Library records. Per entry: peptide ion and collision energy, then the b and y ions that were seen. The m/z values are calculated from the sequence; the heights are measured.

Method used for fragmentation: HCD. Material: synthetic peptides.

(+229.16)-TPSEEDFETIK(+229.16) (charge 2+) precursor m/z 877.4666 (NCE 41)
331.218 99.0 <b1>
376.276 100.0 <y1>
489.360 34.0 <y2>
515.303 9.0 <b3>
590.407 42.0 <y3>
644.345 17.0 <b4>
719.450 18.0 <y4>
773.388 10.0 <b5>
866.518 27.0 <y5>
888.415 51.0 <b6>
981.545 9.0 <y6>
1035.483 8.0 <b7>
1110.588 5.0 <y7>
1164.526 15.0 <b8>
1239.631 2.0 <y8>
1265.573 6.0 <b9>
1326.663 4.0 <y9>
1423.715 8.0 <y10>

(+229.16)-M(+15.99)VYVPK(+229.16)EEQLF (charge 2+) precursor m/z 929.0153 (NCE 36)
166.086 2.0 <y1>
279.170 1.0 <y2>
377.206 18.0 <b1>
476.274 10.0 <b2>
596.862 2.0 <b6++>
639.337 19.0 <b3>
661.383 2.0 <b7++>
725.904 8.0 <b8++>
738.406 16.0 <b4>
789.934 11.0 <b9++>
846.476 5.0 <b10++>
1022.572 5.0 <y6>
1119.625 100.0 <y7>
1218.693 13.0 <y8>
1381.756 12.0 <y9>
1480.825 9.0 <y10>

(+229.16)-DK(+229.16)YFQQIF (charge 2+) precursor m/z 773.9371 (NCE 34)
166.086 6.0 <y1>
279.170 2.0 <y2>
345.197 12.0 <b1>
506.797 21.0 <b4++>
570.826 57.0 <b5++>
634.856 100.0 <b6++>
691.398 20.0 <b7++>
702.455 3.0 <b2>
865.518 4.0 <b3>
1012.587 4.0 <b4>
1140.645 6.0 <b5>
1202.677 2.0 <y7>
1268.704 2.0 <b6>

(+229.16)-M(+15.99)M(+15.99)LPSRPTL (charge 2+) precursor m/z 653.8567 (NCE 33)
330.202 100.0 <y3>
377.206 33.3 <b1>
489.259 100.0 <b6++>
573.336 50.0 <y5>
588.309 16.7 <b8++>
637.325 50.0 <b3>
670.388 83.3 <y6>
783.472 16.7 <y7>
930.508 16.7 <y8>

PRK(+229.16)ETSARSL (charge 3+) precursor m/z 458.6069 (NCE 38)
132.102 25.4 <y1>
219.134 35.8 <y2>
254.161 31.3 <b2>
306.213 9.0 <b3++>
370.734 50.7 <b4++>
446.272 13.4 <y4>
464.774 26.9 <b6++>
500.293 47.8 <b7++>
533.304 40.3 <y5>
560.830 100.0 <y8++>
621.859 13.4 <b9++>
634.352 59.7 <y6>
763.394 23.9 <y7>

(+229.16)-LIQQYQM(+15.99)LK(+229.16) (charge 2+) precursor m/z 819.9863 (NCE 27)
343.254 100.0 <b1>
376.276 100.0 <y1>
456.338 100.0 <b2>
584.397 66.7 <b3>
712.456 33.3 <b4>

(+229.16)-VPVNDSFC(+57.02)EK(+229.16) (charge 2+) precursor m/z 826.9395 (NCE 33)
329.239 100.0 <b1>
376.276 16.0 <y1>
426.291 2.0 <b2>
505.318 7.0 <y2>
525.360 4.0 <b3>
639.403 2.0 <b4>
662.824 15.0 <y9++>
665.349 13.0 <y3>
754.430 10.0 <b5>
812.417 7.0 <y4>
841.462 2.0 <b6>
899.449 18.0 <y5>
988.530 1.0 <b7>
1014.476 4.0 <y6>
1128.519 7.0 <y7>
1227.588 1.0 <y8>
1324.641 32.0 <y9>

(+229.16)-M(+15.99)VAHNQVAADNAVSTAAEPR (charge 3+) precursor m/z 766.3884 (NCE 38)
175.119 7.0 <y1>
272.172 62.0 <y2>
342.689 29.0 <b4++>
377.206 6.0 <b1>
399.710 65.0 <b5++>
401.214 4.0 <y3>
451.241 1.0 <y9++>
463.739 100.0 <b6++>
472.251 6.0 <y4>
476.274 7.0 <b2>
513.274 30.0 <b7++>
543.289 7.0 <y5>
547.311 19.0 <b3>
548.792 18.0 <b8++>
584.311 4.0 <b9++>
641.824 9.0 <b10++>
644.336 8.0 <y6>
684.370 11.0 <b4>
698.846 7.0 <b11++>
731.368 29.0 <y7>
798.413 5.0 <b5>
830.437 19.0 <y8>
901.474 9.0 <y9>
926.472 2.0 <b6>
1015.517 16.0 <y10>
1025.540 2.0 <b7>
1130.544 10.0 <y11>
1201.581 13.0 <y12>
1272.618 21.0 <y13>
1371.686 5.0 <y14>

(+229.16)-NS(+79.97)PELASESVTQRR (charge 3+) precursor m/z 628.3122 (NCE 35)
175.119 41.0 <y1>
280.667 3.0 <y4++>
330.201 3.0 <y5++>
331.220 1.0 <y2>
344.213 13.0 <b1>
373.717 35.0 <y6++>
438.238 3.0 <y7++>
459.279 2.0 <y3>
481.754 6.0 <y8++>
511.211 19.0 <b2>
517.273 7.0 <y9++>
560.326 5.0 <y4>
573.815 25.0 <y10++>
638.336 2.0 <y11++>
659.395 3.0 <y5>
686.863 100.0 <y12++>
737.307 20.0 <b4>
746.427 5.0 <y6>
850.391 8.0 <b5>
921.428 3.0 <b6>
962.501 4.0 <y8>

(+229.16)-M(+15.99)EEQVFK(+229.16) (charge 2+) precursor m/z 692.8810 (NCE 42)
376.276 80.0 <y1>
377.206 10.0 <b1>
506.248 4.0 <b2>
523.344 100.0 <y2>
622.413 41.0 <y3>
635.291 5.0 <b3>
750.471 27.0 <y4>
763.349 10.0 <b4>
862.418 3.0 <b5>
879.514 16.0 <y5>
1008.556 19.0 <y6>